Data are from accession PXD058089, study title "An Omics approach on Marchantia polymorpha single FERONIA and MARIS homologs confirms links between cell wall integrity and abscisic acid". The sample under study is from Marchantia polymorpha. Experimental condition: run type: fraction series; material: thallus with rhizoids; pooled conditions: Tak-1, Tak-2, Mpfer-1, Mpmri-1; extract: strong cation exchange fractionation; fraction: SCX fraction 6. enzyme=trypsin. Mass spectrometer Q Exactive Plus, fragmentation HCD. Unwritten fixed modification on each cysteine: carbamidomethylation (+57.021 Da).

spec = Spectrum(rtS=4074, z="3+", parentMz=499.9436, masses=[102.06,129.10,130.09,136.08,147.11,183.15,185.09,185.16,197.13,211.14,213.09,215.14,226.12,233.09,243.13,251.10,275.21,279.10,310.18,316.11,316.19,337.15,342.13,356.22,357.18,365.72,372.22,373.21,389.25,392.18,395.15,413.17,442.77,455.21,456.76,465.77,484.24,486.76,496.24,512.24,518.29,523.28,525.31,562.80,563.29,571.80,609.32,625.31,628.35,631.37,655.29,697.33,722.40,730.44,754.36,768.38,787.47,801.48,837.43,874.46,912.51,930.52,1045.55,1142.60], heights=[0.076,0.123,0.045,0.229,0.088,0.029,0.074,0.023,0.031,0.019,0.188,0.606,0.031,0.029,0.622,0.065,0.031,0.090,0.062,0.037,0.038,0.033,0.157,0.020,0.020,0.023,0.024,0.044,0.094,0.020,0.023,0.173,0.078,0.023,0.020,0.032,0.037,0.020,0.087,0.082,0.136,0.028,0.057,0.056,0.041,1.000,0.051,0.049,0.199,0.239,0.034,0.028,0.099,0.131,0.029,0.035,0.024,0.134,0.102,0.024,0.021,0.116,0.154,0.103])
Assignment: LEIPDEAVIENKK
Match confidence: firm, 99%
Not ruled out: -
Chemical formula: C66H112N16O23
Calculated monoisotopic mass: 1496.8086 Da
Error: +0.2 ppm
Explained intensity: 79%
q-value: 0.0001
Fragment assignments:
147.11 → y1
275.21 → y2
389.25 → y3
518.29 → y4
631.37 → y5
316.19 → y5(2+)
730.44 → y6
365.72 → y6(2+)
801.48 → y7
930.52 → y8
465.77 → y8(2+)
1045.55 → y9
523.28 → y9(2+)
1142.60 → y10
571.80 → y10(2+)
628.35 → y11(2+)
243.13 → b2
356.22 → b3
697.33 → b6
768.38 → b7
129.10 → y1-18
130.09 → y1-17
372.22 → y3-17
912.51 → y8-18
456.76 → y8-18(2+)
562.80 → y10-18(2+)
563.29 → y10-17(2+)
215.14 → a2
183.15 → internal IP-28
185.09 → internal PD-28
211.14 → internal IP
213.09 → internal PD
316.11 → internal DEA
342.13 → internal PDE
357.18 → internal IEN
413.17 → internal PDEA
455.21 → internal EIPD
512.24 → internal PDEAV
102.06 → immonium E
Likely interfering peptide: YDLLGEYK (2+), giving b2 279.10, y2 310.18, b3 392.18, y4 496.24, y5 609.32, y6 722.40, y7 837.43